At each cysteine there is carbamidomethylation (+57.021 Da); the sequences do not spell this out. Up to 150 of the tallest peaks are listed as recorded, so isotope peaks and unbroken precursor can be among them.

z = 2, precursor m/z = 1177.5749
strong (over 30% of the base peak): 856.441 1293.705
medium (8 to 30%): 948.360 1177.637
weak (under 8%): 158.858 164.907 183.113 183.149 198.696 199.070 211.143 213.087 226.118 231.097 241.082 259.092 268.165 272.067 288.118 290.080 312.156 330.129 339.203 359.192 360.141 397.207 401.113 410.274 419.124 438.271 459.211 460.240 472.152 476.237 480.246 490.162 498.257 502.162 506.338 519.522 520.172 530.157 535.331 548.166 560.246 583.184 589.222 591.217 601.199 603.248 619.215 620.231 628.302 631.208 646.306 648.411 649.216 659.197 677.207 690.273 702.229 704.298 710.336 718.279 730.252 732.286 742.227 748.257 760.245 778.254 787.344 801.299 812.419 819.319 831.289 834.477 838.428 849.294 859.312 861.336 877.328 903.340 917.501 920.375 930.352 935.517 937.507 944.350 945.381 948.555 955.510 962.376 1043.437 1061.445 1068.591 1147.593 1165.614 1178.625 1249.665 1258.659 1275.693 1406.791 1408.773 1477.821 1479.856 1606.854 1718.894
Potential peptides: {"VTEECEEAIPQLVPIGETPDK": "99%"}
Elemental formula: C101H164N24O38S | Monoisotopic mass: 2353.1359 Da | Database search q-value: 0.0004 | Protein match: Ribosomal L1 domain-containing protein 1 (Rsl1d1, Q8BVY0) | Neutral mass: 2353.135 Da
Labelled peaks: 359.192 y3 +PDK, 460.240 y4 +T, 646.306 y6 +GE, 856.441 y8 +PI, 955.510 y9 +V, 1068.591 y10 +L, 1293.705 y12 +PQ, 1406.791 y13 +I, 1477.821 y14 +A, 1606.854 y15 +E, 459.211 b4, 877.328 b7 +CEE, 948.360 b8 +A, 1061.445 b9 +I, 838.428 y8-H2O, 937.507 y9-H2O, 1275.693 y12-H2O, 1718.894 y16-NH3, 183.113 b2-H2O, 312.156 b3-H2O, 859.312 b7-H2O, 930.352 b8-H2O, 1043.437 b9-H2O, 183.149 int(IP-CO), 211.143 int(IP), 213.087 int(PD), 226.118 int(PQ), 231.097 int(TE), 241.082 int(EE-H2O), 259.092 int(EE), 268.165 int(PIG), 288.118 int(GET), 290.080 int(EC), 330.129 int(EEA), 339.203 int(IPQ), 360.141 int(TEE), 397.207 int(PIGE), 401.113 int(EEC-H2O), 419.124 int(EEC), 438.271 int(PQLV), 490.162 int(CEEA), 498.257 int(PIGET), 520.172 int(TEEC), 548.166 int(EECE), 648.411 int(PQLVPI)

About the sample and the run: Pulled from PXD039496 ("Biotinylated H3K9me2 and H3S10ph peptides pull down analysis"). Sample: Mus musculus. Sample details: strain: EGFP-SSC cell line; material: spermatogonial stem cell lysate; treatment: H3K9me2 peptide bait; time: 48 h differentiation co-culture; extract: biotin-streptavidin peptide pull-down, on-bead digest. The protease used was trypsin. Spectrometer: Orbitrap Fusion Lumos. The software merged each recognised isotope cluster into one peak at charge 1.